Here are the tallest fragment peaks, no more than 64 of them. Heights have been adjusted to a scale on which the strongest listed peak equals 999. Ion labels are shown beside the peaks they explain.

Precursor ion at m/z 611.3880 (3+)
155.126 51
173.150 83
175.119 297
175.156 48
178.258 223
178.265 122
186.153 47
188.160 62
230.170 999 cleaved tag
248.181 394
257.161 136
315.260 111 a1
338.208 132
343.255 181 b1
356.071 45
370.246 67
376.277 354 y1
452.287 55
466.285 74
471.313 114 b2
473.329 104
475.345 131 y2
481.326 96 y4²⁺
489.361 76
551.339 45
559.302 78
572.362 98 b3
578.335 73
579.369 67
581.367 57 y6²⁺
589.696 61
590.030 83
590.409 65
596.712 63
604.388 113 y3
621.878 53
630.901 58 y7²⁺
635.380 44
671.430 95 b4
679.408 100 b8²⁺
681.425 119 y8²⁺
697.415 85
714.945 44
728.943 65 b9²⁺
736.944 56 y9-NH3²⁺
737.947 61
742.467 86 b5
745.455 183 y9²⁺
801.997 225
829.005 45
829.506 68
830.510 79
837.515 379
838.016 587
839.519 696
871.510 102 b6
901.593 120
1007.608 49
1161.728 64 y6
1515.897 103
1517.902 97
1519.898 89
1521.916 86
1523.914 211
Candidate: [TMT6plex]-LQTVAEK[TMT6plex]EVK[TMT6plex]
Confidence in the match: firm
Modifications: a TMT 6/10/11-plex tag on the N-terminus, a TMT 6/10/11-plex tag on K7 and a TMT 6/10/11-plex tag on K10; Elemental formula: C74[13C]12H149N16[15N]3O23; Mass error: +1.9 ppm; Observed mass: 1831.142 Da; Order not fixed by the main ion series: none

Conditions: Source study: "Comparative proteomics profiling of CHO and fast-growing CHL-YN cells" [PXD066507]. The biological source of the sample is Cricetulus griseus. Sample conditions: tmt channels: CHO-K1-IgG cells, CHL-YN-IgG cells, lung tissue (triplicates); fraction: 12. Digestion of the proteins employed trypsin. The mass spectrometer used was Orbitrap Fusion Lumos, with HCD as the fragmentation method.